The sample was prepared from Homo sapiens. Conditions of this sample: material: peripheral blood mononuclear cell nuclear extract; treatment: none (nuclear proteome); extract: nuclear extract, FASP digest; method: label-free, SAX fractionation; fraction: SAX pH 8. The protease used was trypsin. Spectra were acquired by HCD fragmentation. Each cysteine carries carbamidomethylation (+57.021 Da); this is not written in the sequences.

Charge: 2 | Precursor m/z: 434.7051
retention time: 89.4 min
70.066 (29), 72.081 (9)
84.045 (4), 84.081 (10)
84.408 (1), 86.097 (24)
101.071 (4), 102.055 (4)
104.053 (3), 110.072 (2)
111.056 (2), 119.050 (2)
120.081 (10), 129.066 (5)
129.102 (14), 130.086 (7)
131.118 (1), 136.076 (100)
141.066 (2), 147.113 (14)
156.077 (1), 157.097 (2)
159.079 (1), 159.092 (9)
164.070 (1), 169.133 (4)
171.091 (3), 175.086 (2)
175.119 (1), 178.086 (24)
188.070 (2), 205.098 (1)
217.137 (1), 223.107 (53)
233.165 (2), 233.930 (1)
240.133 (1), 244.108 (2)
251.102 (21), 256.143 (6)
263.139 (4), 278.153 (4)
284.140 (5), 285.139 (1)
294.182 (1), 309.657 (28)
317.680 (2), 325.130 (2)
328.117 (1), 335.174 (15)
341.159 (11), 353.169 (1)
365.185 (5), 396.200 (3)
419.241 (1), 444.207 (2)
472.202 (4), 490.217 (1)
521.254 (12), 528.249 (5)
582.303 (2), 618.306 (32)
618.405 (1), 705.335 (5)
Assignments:
70.066,imm. P
84.081,imm. K-NH3
104.053,imm. M
129.102,y1-H2O
130.086,y1-NH3
136.076,imm. Y
147.113,y1
159.092,imm. W
223.107,a2
244.108,int(WG)
251.102,b2
256.143,int(PW-CO)
278.153,y2
284.140,int(PW)
309.657,y5 2+
335.174,y3
341.159,int(PWG)
353.169,y6 2+
472.202,int(PWGM)
521.254,y4
618.306,y5
705.335,y6
Possible peptides:
1. YSPWGMK	confident
Monoisotopic mass: 867.3949 Da; Mass error: +0.8 ppm; Share of listed intensity explained: 72%; Backbone bonds with an ion: 6 of 6; Measured neutral mass: 867.396 Da